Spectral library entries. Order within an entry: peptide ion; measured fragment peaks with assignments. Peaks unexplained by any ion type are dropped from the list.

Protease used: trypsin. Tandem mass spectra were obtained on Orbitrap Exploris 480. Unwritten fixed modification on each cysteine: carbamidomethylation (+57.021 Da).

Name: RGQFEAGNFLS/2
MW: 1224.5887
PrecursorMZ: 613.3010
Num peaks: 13
120.081 62 immonium F
129.066 8 internal-AG
186.087 13 internal-GQ
201.123 18 y2-H2O
219.134 6 y2
489.256 4 b4
618.299 21 b5
689.336 14 b6
746.355 18 b7
832.404 11 a8
860.400 100 b8
979.473 70 a9
1007.468 97 b9
Probability: 99%

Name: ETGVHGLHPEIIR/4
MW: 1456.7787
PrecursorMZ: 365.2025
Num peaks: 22
110.071 36 immonium H
175.119 7 y1
195.088 4 internal-HG
199.108 5 internal-PE-CO
227.103 6 internal-PE
258.146 5 internal-TGV
288.204 4 y2
308.172 9 internal-HGL
401.287 20 y3
445.232 6 internal-HGLH
512.320 4 y4-H2O
530.330 29 y4
563.256 6 b6-H2O
609.373 3 y5-H2O
627.383 100 y5
676.342 3 b7-H2O
764.442 10 y6
934.547 20 y8
1071.604 81 y9
1170.674 6 y10
1227.695 24 y11
1328.742 8 y12
Probability: 99%

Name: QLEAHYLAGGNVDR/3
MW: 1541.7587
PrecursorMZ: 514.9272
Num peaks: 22
110.071 32 immonium H
136.076 58 immonium Y
175.119 35 y1
209.103 7 internal-AH
214.155 9 a2
290.146 11 y2
338.146 9 internal-EAH
389.214 9 y3
424.219 11 b4-H2O
503.257 10 y4
560.278 13 y5
561.278 56 b5-H2O
562.261 39 b5-NH3
600.274 8 y6-NH3
617.300 81 y6
688.337 100 y7
724.341 33 b6-H2O
725.325 43 b6-NH3
801.421 52 y8
838.409 23 b7-NH3
964.485 46 y9
1101.545 8 y10
Probability: 99%